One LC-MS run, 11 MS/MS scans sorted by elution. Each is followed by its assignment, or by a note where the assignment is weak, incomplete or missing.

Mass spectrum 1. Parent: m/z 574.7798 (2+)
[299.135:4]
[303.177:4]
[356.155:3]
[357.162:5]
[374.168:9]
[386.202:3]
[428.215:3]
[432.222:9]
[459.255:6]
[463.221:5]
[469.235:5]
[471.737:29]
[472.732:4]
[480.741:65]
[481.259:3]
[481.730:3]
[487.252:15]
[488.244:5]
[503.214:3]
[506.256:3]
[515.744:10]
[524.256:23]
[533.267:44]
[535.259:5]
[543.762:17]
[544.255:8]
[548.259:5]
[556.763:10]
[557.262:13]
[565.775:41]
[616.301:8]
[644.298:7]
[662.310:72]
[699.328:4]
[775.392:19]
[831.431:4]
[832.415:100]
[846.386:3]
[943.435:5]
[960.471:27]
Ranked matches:
  TSQGLETQ(+0.98)QR (95%)
Molecular formula: C45H77N15O20
Monoisotopic mass: 1147.5469 Da
Precursor neutral mass: 1147.545 Da
Identified fragments: 299.14 [b(3)-H2O]; 303.18 [y(2)]; 356.16 [b(4)-H2O]; 374.17 [b(4)]; 386.20 [int. SQGL]; 428.22 [int. QGLE]; 432.22 [y(3)]; 459.26 [a(5)]; 469.24 [b(5)-H2O]; 471.74 [y(8)-H2O(2+)]; 480.74 [y(8)(2+)]; 487.25 [b(5)]; 515.74 [y(9)-NH3(2+)]; 524.26 [y(9)(2+)]; 533.27 [y(4)]; 565.78 [parent-H2O(2+)]; 616.30 [b(6)]; 644.30 [y(5)-H2O]; 662.31 [y(5)]; 699.33 [b(7)-H2O]; 775.39 [y(6)]; 832.42 [y(7)]; 846.39 [b(8)]; 943.44 [y(8)-NH3]; 960.47 [y(8)]

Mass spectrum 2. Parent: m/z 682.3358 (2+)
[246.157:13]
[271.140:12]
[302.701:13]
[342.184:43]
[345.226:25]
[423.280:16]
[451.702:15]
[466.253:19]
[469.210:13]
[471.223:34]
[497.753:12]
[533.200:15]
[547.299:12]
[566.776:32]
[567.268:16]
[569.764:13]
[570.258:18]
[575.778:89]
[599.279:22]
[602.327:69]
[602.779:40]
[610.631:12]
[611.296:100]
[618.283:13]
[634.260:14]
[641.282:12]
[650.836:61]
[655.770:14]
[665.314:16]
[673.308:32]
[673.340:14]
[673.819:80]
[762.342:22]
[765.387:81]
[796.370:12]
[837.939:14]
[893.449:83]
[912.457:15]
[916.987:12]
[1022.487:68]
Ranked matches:
  AAAQEQYS(+27.99)AAVAR (85%)
Molecular formula: C57H90N18O21
Monoisotopic mass: 1362.6528 Da
Precursor neutral mass: 1362.657 Da
Identified fragments: 246.16 [y(2)]; 271.14 [int. AAQ]; 345.23 [y(3)]; 471.22 [b(5)]; 566.78 [y(10)-H2O(2+)]; 567.27 [y(10)-NH3(2+)]; 575.78 [y(10)(2+)]; 599.28 [b(6)]; 602.33 [y(6)]; 602.78 [y(11)-NH3(2+)]; 611.30 [y(11)(2+)]; 673.82 [parent-NH3(2+)]; 762.34 [b(7)]; 765.39 [y(7)]; 893.45 [y(8)]; 1022.49 [y(9)]

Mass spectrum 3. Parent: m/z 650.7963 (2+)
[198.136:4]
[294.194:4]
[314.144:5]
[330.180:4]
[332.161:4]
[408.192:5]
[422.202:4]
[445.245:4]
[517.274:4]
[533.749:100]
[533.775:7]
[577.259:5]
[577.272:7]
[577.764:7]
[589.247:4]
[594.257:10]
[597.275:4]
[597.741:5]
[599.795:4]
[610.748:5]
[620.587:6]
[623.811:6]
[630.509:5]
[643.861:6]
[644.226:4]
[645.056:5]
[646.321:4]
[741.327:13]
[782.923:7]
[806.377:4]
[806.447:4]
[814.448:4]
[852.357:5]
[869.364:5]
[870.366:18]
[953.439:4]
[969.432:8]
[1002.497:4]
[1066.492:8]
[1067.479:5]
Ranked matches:
  FSPVEFGN(+0.98)M(+15.99)QK (70%)
  FSPVEFGNM(+15.99)Q(+0.98)K (25%)
Precursor neutral mass: 1299.578 Da
Identified fragments for the first candidate: 332.16 [b(3)]; 422.20 [y(3)]; 533.75 [y(9)(2+)]; 577.26 [y(10)(2+)]; 577.76 [y(10)(2+)+i]; 594.26 [y(5)]; 741.33 [y(6)]; 852.36 [y(7)-H2O]; 870.37 [y(7)]; 969.43 [y(8)]; 1002.50 [y(9)-CH4SO]; 1066.49 [y(9)]

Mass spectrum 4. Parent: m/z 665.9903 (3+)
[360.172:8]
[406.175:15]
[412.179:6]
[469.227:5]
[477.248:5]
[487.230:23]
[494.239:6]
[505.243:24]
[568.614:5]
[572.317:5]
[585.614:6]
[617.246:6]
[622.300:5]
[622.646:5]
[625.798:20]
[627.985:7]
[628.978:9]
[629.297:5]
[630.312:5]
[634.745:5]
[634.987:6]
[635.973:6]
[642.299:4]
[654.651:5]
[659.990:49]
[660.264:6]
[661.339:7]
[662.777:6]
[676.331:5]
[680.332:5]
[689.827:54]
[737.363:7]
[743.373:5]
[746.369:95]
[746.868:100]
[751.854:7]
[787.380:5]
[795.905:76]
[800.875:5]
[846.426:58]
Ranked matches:
  GGW(+3.99)TVIQNRQDGSVDFGR (40%)
Precursor neutral mass: 1994.949 Da
Identified fragments: 360.17 [y(7)-H2O(2+)]; 406.18 [b(4)]; 477.25 [a(5)]; 487.23 [b(5)-H2O]; 494.24 [y(4)]; 505.24 [b(5)]; 625.80 [y(11)(2+)]; 630.31 [b(11)(2+)]; 659.99 [parent-H2O(3+)]; 680.33 [y(6)]; 689.83 [y(12)(2+)]; 737.36 [y(7)]; 746.37 [b(7)]; 787.38 [y(14)-NH3(2+)]; 795.91 [y(14)(2+)]; 800.88 [b(15)-NH3(2+)]; 846.43 [y(15)(2+)]

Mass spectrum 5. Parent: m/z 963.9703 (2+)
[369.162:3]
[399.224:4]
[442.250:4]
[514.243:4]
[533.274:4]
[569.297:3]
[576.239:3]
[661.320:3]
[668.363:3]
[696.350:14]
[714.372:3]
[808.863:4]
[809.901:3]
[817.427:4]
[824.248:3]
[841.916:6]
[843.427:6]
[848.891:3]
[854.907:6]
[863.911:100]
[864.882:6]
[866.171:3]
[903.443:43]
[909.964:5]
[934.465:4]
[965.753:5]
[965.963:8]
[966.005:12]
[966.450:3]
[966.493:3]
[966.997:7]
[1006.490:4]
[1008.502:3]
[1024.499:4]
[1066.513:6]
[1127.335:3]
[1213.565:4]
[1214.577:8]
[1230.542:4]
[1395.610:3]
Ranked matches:
  SIPTS(+27.99)TVFYPSDGVATEK (30%)
  SIPTST(+27.99)VFYPSDGVATEK (5%)
Precursor neutral mass: 1925.926 Da
Identified fragments for the first candidate: 399.22 [b(4)]; 514.24 [b(5)]; 661.32 [int. PTS(+27.99)TVF]; 696.35 [b(7)-H2O]; 714.37 [b(7)]; 843.43 [b(8)-H2O]; 854.91 [y(16)-H2O(2+)]; 863.91 [y(16)(2+)]; 903.44 [y(9)]; 1006.49 [b(9)-H2O]; 1024.50 [b(9)]; 1066.51 [y(10)]; 1213.57 [y(11)]

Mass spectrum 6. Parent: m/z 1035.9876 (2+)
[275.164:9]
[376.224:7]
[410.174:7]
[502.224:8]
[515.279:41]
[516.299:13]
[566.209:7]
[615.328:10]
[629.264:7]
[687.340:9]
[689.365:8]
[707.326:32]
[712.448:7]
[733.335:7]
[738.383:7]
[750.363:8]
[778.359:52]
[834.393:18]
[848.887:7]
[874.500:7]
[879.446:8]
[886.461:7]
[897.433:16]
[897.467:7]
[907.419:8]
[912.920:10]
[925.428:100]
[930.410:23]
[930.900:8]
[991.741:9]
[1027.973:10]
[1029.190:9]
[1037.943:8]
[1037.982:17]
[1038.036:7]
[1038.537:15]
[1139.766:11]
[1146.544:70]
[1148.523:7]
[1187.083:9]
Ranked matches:
  VLYS(+27.99)SEAFPTNFGDPEAAK (20%)
  VLYSS(+27.99)EAFPTNFGDPEAAK (20%)
Precursor neutral mass: 2069.961 Da
Identified fragments for the first candidate: 376.22 [b(3)]; 515.28 [y(5)]; 687.34 [y(7)]; 707.33 [b(6)]; 750.36 [a(7)]; 778.36 [b(7)]; 834.39 [y(8)]; 897.43 [a(8)]; 907.42 [b(8)-H2O]; 925.43 [b(8)]; 1146.54 [y(11)]

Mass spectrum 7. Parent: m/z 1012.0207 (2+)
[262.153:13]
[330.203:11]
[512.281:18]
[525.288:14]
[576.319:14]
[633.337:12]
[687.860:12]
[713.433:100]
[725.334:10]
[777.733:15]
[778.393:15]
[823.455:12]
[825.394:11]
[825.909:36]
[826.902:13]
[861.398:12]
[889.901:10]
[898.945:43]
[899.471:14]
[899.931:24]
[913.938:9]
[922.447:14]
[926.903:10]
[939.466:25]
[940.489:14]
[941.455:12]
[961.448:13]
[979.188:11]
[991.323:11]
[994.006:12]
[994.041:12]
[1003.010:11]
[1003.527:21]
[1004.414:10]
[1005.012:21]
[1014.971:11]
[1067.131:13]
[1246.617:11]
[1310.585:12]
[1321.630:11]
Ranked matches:
  LLFW(+15.99)GGSYGGAGQPQLISR (40%)
Precursor neutral mass: 2022.027 Da
Identified fragments: 262.15 [y(2)]; 576.32 [b(4)]; 633.34 [b(5)]; 713.43 [y(6)]; 825.39 [y(16)(2+)]; 898.95 [y(17)(2+)]; 922.45 [b(8)-H2O]; 1003.01 [parent-H2O(2+)]; 1003.53 [parent-NH3(2+)]

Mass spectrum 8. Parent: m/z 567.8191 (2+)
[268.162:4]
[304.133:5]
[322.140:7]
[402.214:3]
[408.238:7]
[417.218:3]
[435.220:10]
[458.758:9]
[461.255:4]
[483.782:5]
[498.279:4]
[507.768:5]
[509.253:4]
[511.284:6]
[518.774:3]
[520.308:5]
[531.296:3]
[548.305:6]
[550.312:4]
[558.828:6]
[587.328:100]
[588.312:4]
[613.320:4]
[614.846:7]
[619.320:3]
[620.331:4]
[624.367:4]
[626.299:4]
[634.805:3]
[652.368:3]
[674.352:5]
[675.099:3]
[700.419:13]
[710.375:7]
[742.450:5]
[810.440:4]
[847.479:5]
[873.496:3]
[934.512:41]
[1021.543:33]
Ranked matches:
  ISSFLPW(+15.99)IR (70%)
  ISSFLP(+15.99)WIR (5%)
Precursor neutral mass: 1133.624 Da
Identified fragments for the first candidate: 322.14 [int. SSF]; 417.22 [b(4)-H2O]; 435.22 [b(4)]; 458.76 [y(7)-H2O(2+)]; 520.31 [a(5)]; 548.31 [b(5)]; 587.33 [y(4)]; 700.42 [y(5)]; 847.48 [y(6)]; 934.51 [y(7)]; 1021.54 [y(8)]

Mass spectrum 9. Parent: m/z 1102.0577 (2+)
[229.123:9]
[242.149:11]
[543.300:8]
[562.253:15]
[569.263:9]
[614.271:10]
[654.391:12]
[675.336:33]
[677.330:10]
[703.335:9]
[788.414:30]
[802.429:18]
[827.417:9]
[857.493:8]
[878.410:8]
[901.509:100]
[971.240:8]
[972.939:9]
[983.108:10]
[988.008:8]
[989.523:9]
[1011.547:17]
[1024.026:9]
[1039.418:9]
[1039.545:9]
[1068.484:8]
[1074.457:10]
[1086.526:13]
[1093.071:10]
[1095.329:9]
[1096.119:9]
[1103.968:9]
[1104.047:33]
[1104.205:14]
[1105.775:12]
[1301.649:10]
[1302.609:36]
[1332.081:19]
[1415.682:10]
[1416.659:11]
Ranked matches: no peptide assigned
Precursor neutral mass: 2202.101 Da

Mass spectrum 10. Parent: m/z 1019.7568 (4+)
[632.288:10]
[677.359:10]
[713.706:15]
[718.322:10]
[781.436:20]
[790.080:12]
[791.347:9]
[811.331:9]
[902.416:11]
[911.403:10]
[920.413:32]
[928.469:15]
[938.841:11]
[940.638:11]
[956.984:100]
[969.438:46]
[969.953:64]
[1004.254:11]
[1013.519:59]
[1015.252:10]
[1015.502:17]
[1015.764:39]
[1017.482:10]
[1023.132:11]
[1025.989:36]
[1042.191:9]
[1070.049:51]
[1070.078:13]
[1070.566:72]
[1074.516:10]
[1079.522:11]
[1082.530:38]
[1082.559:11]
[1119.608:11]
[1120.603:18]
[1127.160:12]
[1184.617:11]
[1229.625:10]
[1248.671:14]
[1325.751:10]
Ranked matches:
  DLM(+15.99)DDLKSELSGNFEQVILGMM(+31.99)TPTVLYDVQELRK (25%)
  DLM(+15.99)DDLKSELSGNFEQVILGM(+31.99)MTPTVLYDVQELRK (15%)
Precursor neutral mass: 4074.998 Da
Identified fragments for the first candidate: 632.29 [b(11)(2+)]; 713.71 [y(18)(3+)]; 781.44 [y(13)(2+)]; 791.35 [b(14)(2+)]; 911.40 [b(16)-NH3(2+)]; 928.47 [y(15)(2+)]; 956.98 [y(16)(2+)]; 969.44 [b(17)(2+)]; 1013.52 [y(17)(2+)]; 1015.25 [parent-H2O(4+)]; 1015.50 [parent-NH3(4+)]; 1017.48 [b(18)-NH3(2+)]; 1025.99 [b(18)(2+)]; 1070.05 [y(18)(2+)]; 1082.53 [b(19)(2+)]; 1119.61 [y(19)(2+)]

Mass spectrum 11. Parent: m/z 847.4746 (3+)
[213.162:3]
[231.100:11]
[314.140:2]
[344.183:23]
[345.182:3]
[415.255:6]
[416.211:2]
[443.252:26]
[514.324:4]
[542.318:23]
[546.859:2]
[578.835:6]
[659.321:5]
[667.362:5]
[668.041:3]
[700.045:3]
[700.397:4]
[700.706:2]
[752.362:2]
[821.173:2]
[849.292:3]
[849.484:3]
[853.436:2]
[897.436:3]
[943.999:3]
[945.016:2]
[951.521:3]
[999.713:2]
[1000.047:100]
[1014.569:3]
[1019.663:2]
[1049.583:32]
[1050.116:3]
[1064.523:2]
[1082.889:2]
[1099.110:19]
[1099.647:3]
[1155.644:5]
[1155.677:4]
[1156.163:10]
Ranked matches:
  TELVVPSELVLLLAVDKW(+15.99)SQER (25%)
Precursor neutral mass: 2539.402 Da
Identified fragments: 213.16 [int. LV]; 231.10 [b(2)]; 344.18 [b(3)]; 415.26 [a(4)]; 416.21 [y(6)-H2O(2+)]; 443.25 [b(4)]; 514.32 [a(5)]; 542.32 [b(5)]; 951.52 [y(16)(2+)]; 1000.05 [y(17)(2+)]; 1049.58 [y(18)(2+)]; 1099.11 [y(19)(2+)]; 1155.64 [y(20)(2+)]

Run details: Sample species: Bos taurus. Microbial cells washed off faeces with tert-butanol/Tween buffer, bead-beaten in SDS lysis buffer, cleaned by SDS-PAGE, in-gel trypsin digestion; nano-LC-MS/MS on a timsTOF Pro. The sample: material: feces; setting: rewilded free-ranging herd, forest and coastal foraging; extract: microbial cell protein, in-gel tryptic digest. The proteins were cleaved with trypsin. Instrument of acquisition: timsTOF Pro.